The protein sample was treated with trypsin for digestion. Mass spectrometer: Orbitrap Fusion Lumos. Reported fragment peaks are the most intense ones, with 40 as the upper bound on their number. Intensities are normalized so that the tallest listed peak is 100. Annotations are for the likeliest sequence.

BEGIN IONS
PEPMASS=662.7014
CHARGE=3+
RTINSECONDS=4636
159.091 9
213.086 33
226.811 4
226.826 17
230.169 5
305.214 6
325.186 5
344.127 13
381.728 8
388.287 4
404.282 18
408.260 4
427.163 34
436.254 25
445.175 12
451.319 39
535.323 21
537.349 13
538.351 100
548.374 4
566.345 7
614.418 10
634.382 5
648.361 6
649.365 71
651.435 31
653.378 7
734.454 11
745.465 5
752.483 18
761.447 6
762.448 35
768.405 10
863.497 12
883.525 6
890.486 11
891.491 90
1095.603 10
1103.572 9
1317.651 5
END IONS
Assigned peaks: int. PD 213.086 | tag ion 305.214 | int. PDM 344.127 | a1 408.260 | b1 436.254 | int. PDMT 445.175 | y1 451.319 | b2 535.323 | y2 538.351 | b3 649.365 | y3 651.435 | a4 734.454 | y4 752.483 | b4 762.448 | a5 863.497 | y5 883.525 | b5 891.491 | y7 1095.603 | b7 1103.572 | b9-H2O 1317.651
Candidate sequences: {"[TMTpro]-MVNLEPDMTISK[TMTpro]": "confident"}
Mods: a TMTpro tag on the N-terminus and a TMTpro tag on K12
Calculated mass: 1985.0823 Da
Precursor error: +0.1 ppm
Share of listed intensity explained: 74%
Bond coverage: 10 of 11
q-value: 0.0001